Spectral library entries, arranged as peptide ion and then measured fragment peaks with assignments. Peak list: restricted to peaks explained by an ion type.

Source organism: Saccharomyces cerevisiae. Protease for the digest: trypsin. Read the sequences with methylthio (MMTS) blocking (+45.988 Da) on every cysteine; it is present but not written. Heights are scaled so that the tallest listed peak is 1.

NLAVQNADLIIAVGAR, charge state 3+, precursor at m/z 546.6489
mz 101.072; y 0.06; id immonium Q
mz 175.119; y 0.34; id y1
mz 200.140; y 0.33; id a2
mz 228.135; y 0.31; id b2
mz 299.171; y 0.23; id b3
mz 303.179; y 0.29; id y3
mz 385.222; y 0.06; id y4-NH3
mz 398.240; y 0.07; id b4
mz 402.247; y 0.33; id y4
mz 429.177; y 0.07; id int. QNAD
mz 473.286; y 0.71; id y5
mz 526.305; y 0.08; id b5
mz 586.370; y 1.00; id y6
mz 640.342; y 0.07; id b6
mz 699.453; y 0.32; id y7
mz 711.380; y 0.05; id b7
mz 812.542; y 0.11; id y8
mz 826.408; y 0.20; id b8
mz 927.564; y 0.12; id y9
mz 939.495; y 0.11; id b9
mz 1112.644; y 0.06; id y11
P(correct): 0.99